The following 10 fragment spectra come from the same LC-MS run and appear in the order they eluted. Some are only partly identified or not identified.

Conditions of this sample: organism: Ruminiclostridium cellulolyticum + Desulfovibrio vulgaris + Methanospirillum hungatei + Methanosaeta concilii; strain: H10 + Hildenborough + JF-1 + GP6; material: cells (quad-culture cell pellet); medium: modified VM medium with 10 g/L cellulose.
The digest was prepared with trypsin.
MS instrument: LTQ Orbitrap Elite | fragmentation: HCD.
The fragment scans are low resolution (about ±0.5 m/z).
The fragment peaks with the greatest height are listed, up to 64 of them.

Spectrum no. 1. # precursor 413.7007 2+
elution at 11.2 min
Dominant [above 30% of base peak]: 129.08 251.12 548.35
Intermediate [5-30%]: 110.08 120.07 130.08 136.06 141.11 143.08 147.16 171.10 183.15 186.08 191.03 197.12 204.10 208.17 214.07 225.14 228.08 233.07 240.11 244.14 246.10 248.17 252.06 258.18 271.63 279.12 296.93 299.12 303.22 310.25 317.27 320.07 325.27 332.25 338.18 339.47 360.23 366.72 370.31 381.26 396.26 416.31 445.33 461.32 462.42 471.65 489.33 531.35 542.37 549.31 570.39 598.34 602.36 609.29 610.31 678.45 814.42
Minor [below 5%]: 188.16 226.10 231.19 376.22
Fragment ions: 147.16 [y(1)] | 204.10 [y(2)] | 303.22 [y(3)] | 360.23 [y(4)] | 461.32 [y(5)] | 231.19 [y(5)++] | 548.35 [y(6)] | 279.12 [b(2)] | 129.08 [y(1)-H2O] | 186.08 [y(2)-H2O] | 531.35 [y(6)-NH3] | 251.12 [a(2)] | 338.18 [a(3)] | 136.06 [immonium Y] | 549.31 [y(6) isotope]
Potential peptides:
1. DYSTGVGK | near certain, 99%
Monoisotopic mass: 825.3868 Da; Intensity explained: 46%; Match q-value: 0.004

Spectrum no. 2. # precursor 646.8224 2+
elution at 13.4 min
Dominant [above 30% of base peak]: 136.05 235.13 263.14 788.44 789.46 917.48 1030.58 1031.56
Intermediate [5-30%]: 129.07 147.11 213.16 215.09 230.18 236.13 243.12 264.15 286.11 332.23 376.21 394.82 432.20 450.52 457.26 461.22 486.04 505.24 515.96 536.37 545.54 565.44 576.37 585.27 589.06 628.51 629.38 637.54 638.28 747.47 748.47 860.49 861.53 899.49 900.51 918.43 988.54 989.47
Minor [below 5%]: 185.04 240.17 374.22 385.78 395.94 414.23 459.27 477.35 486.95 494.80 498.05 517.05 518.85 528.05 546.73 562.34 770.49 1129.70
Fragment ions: 147.11 [y(1)] | 332.23 [y(3)] | 461.22 [y(4)] | 576.37 [y(5)] | 788.44 [y(7)] | 394.82 [y(7)++] | 917.48 [y(8)] | 459.27 [y(8)++] | 1030.58 [y(9)] | 515.96 [y(9)++] | 263.14 [b(2)] | 376.21 [b(3)] | 505.24 [b(4)] | 545.54 [b(9)++] | 129.07 [y(1)-H2O] | 770.49 [y(7)-H2O] | 899.49 [y(8)-H2O] | 235.13 [a(2)] | 477.35 [a(4)] | 789.46 [y(7) isotope] | 918.43 [y(8) isotope] | 1031.56 [y(9) isotope]
Potential peptides:
1. YVIEPN(+0.98)DEKGK | near certain, 98%
Monoisotopic mass: 1291.6296 Da; Intensity explained: 62%; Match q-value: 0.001

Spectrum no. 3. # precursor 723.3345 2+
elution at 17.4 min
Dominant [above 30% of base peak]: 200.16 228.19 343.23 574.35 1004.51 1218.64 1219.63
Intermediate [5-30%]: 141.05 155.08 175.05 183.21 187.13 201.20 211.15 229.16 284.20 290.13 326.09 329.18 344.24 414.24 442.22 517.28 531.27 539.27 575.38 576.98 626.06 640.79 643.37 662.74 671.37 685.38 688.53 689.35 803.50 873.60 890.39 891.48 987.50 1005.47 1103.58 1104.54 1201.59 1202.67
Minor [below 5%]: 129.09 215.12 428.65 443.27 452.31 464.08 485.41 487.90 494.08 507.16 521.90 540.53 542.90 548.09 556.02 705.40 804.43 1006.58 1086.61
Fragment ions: 175.05 [y(1)] | 290.13 [y(2)] | 517.28 [y(4)] | 574.35 [y(5)] | 689.35 [y(6)] | 803.50 [y(7)] | 890.39 [y(8)] | 1004.51 [y(9)] | 1103.58 [y(10)] | 1218.64 [y(11)] | 228.19 [b(2)] | 343.23 [b(3)] | 442.22 [b(4)] | 643.37 [b(6)] | 671.37 [y(6)-H2O] | 987.50 [y(9)-NH3] | 1086.61 [y(10)-NH3] | 1201.59 [y(11)-NH3] | 211.15 [b(2)-NH3] | 326.09 [b(3)-NH3] | 539.27 [b(5)-NH3] | 200.16 [a(2)] | 414.24 [a(4)] | 575.38 [y(5) isotope] | 804.43 [y(7) isotope] | 891.48 [y(8) isotope] | 1005.47 [y(9) isotope] | 1104.54 [y(10) isotope] | 1202.67 [y(11)-NH3 isotope] | 1219.63 [y(11) isotope]
Potential peptides:
1. NIDVNSNN(+0.98)GNIDR | very likely, 95%
Monoisotopic mass: 1444.6542 Da; Intensity explained: 78%; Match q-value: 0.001

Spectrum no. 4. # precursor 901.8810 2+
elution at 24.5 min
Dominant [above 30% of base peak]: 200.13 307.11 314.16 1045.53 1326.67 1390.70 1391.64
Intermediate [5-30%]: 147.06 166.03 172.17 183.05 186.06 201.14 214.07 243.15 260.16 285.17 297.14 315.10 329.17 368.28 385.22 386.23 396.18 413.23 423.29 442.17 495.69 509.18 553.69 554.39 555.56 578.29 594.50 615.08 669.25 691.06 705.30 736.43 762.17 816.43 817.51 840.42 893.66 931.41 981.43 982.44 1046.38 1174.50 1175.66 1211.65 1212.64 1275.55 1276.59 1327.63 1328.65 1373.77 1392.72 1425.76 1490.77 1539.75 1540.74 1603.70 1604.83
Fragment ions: 147.06 [y(1)] | 260.16 [y(2)] | 423.29 [y(3)] | 554.39 [y(4)] | 669.25 [y(5)] | 816.43 [y(6)] | 931.41 [y(7)] | 1045.53 [y(8)] | 1174.50 [y(9)] | 1275.55 [y(10)] | 1390.70 [y(11)] | 1603.70 [y(13)] | 200.13 [b(2)] | 314.16 [b(3)] | 413.23 [b(4)] | 243.15 [y(2)-NH3] | 736.43 [y(12)-H2O++] | 183.05 [b(2)-NH3] | 297.14 [b(3)-NH3] | 396.18 [b(4)-NH3] | 172.17 [a(2)] | 385.22 [a(4)] | 817.51 [y(6) isotope] | 1046.38 [y(8) isotope] | 1175.66 [y(9) isotope] | 1391.64 [y(11) isotope]
Potential peptides:
1. AQNVDTENDM(+15.99)DMYLK | near certain, 98%
Monoisotopic mass: 1801.7499 Da; Intensity explained: 55%; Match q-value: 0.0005

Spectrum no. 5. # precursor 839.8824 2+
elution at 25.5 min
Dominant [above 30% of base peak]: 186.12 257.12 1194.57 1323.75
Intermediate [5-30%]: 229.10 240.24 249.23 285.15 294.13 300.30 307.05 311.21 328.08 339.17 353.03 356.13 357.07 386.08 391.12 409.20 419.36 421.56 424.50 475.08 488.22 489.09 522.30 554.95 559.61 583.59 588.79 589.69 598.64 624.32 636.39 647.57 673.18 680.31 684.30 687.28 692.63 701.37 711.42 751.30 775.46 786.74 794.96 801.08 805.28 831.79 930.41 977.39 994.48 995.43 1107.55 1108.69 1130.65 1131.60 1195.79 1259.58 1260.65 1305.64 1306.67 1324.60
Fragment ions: 294.13 [y(2)] | 409.20 [y(3)] | 522.30 [y(4)] | 636.39 [y(5)] | 751.30 [y(6)] | 994.48 [y(8)] | 1107.55 [y(9)] | 1194.57 [y(10)] | 1323.75 [y(11)] | 186.12 [b(2)] | 257.12 [b(3)] | 356.13 [b(4)] | 977.39 [y(8)-NH3] | 339.17 [b(4)-NH3] | 229.10 [a(3)] | 1324.60 [y(11) isotope]
Potential peptides:
1. ANAVESLNQ(+0.98)DNLDM(+15.99)K | likely, 70%
2. ANAVESLN(+0.98)QDNLDM(+15.99)K | long shot, 30%
These differ only in where the modification sits.

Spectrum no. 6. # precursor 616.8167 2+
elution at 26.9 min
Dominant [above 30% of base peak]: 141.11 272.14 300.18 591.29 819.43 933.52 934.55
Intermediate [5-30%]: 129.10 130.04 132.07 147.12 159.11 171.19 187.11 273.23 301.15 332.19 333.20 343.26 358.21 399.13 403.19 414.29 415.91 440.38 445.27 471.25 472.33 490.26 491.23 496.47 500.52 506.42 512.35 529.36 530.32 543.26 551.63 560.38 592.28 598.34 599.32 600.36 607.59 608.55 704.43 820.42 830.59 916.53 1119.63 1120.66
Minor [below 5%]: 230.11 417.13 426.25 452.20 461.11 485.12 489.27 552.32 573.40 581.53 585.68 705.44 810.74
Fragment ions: 147.12 [y(1)] | 332.19 [y(3)] | 403.19 [y(4)] | 490.26 [y(5)] | 591.29 [y(6)] | 704.43 [y(7)] | 819.43 [y(8)] | 933.52 [y(9)] | 1119.63 [y(10)] | 560.38 [y(10)++] | 300.18 [b(2)] | 414.29 [b(3)] | 529.36 [b(4)] | 129.10 [y(1)-H2O] | 573.40 [y(6)-H2O] | 916.53 [y(9)-NH3] | 512.35 [b(4)-NH3] | 272.14 [a(2)] | 159.11 [immonium W] | 491.23 [y(5) isotope] | 592.28 [y(6) isotope] | 705.44 [y(7) isotope] | 820.42 [y(8) isotope] | 934.55 [y(9) isotope] | 1120.66 [y(10) isotope]
Potential peptides:
1. LWNN(+0.98)ITSAGQK | near certain, 98%
Monoisotopic mass: 1231.6197 Da; Intensity explained: 63%; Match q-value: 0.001

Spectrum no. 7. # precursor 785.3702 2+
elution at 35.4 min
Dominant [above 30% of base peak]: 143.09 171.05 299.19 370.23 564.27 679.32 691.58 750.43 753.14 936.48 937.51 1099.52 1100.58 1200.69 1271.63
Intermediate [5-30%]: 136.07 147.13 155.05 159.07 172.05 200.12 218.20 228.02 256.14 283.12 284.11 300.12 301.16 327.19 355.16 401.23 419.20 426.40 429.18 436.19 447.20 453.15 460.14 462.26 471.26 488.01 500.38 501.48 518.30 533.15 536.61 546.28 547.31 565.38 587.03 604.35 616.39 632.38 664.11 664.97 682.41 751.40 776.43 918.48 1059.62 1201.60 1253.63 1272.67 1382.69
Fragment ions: 147.13 [y(1)] | 218.20 [y(2)] | 436.19 [y(3)] | 564.27 [y(4)] | 679.32 [y(5)] | 750.43 [y(6)] | 936.48 [y(7)] | 1099.52 [y(8)] | 1200.69 [y(9)] | 1271.63 [y(10)] | 171.05 [b(2)] | 299.19 [b(3)] | 370.23 [b(4)] | 471.26 [b(5)] | 200.12 [y(2)-H2O] | 419.20 [y(3)-NH3] | 546.28 [y(4)-H2O] | 547.31 [y(4)-NH3] | 918.48 [y(7)-H2O] | 1253.63 [y(10)-H2O] | 1382.69 [y(11)-NH3] | 453.15 [b(5)-H2O] | 616.39 [b(6)-H2O] | 143.09 [a(2)] | 776.43 [p-H2O++] | 136.07 [immonium Y] | 159.07 [immonium W] | 565.38 [y(4) isotope] | 751.40 [y(6) isotope] | 937.51 [y(7) isotope] | 1100.58 [y(8) isotope] | 1201.60 [y(9) isotope] | 1272.67 [y(10) isotope]
Potential peptides:
1. AVQATYWADQW(+31.99)AK | very likely, 90%
Monoisotopic mass: 1568.7260 Da; Intensity explained: 72%; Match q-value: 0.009

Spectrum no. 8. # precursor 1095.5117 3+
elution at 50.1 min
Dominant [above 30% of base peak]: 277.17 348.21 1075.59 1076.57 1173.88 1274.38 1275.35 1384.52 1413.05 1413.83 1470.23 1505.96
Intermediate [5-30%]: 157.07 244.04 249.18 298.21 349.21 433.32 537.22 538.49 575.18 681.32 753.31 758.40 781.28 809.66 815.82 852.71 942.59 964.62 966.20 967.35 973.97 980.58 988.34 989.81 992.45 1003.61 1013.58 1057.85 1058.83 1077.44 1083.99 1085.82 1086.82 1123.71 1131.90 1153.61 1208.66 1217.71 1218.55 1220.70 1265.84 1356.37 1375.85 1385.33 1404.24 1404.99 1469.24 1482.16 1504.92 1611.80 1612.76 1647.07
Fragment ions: 244.04 [y(2)] | 1075.59 [y(9)] | 538.49 [y(9)++] | 1611.80 [y(13)] | 1173.88 [y(20)++] | 1274.38 [y(22)++] | 1384.52 [y(24)++] | 1413.05 [y(25)++] | 1469.24 [y(26)++] | 1504.92 [y(27)++] | 1003.61 [y(27)+++] | 277.17 [b(2)] | 348.21 [b(3)] | 575.18 [b(6)] | 249.18 [a(2)] | 433.32 [a(4)] | 1612.76 [y(13) isotope]
Potential peptides:
1. IYAIGGYNSTGYLNSVEEYDPATDKW(+31.99)TPK | long shot, 35%

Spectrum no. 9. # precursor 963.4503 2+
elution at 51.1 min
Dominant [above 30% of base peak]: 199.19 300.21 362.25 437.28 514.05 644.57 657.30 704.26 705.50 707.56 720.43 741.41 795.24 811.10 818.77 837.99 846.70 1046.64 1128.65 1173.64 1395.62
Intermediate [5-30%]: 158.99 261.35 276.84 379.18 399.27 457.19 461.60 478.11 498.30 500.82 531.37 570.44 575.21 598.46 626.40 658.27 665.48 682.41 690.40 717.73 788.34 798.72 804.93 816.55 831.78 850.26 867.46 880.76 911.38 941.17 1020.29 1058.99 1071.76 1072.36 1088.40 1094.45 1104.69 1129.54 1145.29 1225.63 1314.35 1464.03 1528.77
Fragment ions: 379.18 [y(3)] | 720.43 [y(6)] | 867.46 [y(7)] | 1225.63 [y(10)] | 1395.62 [y(12)] | 300.21 [b(3)] | 399.27 [b(4)] | 682.41 [b(7)-H2O] | 1528.77 [b(14)-H2O] | 158.99 [a(2)]
Potential peptides:
1. GELVMGLDENFPPM(+15.99)GFR at M+1 | very likely, 90%
Monoisotopic mass: 1923.8859 Da; Intensity explained: 20%; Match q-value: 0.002

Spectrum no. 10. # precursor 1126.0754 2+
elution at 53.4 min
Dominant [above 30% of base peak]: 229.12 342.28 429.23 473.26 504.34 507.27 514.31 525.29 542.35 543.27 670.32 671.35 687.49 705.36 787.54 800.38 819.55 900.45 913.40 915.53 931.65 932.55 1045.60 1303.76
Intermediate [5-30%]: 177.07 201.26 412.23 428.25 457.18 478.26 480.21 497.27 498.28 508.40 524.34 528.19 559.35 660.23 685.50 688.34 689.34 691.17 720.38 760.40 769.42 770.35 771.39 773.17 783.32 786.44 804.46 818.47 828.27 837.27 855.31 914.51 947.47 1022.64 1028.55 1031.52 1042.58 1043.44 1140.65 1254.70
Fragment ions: 177.07 [y(2)] | 201.26 [b(2)] | 429.23 [b(4)] | 542.35 [b(5)] | 705.36 [b(6)] | 804.46 [b(7)] | 932.55 [b(8)] | 1045.60 [b(9)] | 412.23 [b(4)-NH3] | 524.34 [b(5)-H2O] | 525.29 [b(5)-NH3] | 786.44 [b(7)-H2O] | 915.53 [b(8)-NH3] | 1028.55 [b(9)-NH3] | 1140.65 [b(10)-H2O] | 514.31 [a(5)] | 543.27 [b(5) isotope]
Potential peptides:
1. SLNNIYVQIIDDTTGNTLVSA | very likely, 90%
Monoisotopic mass: 2250.1380 Da; Intensity explained: 34%; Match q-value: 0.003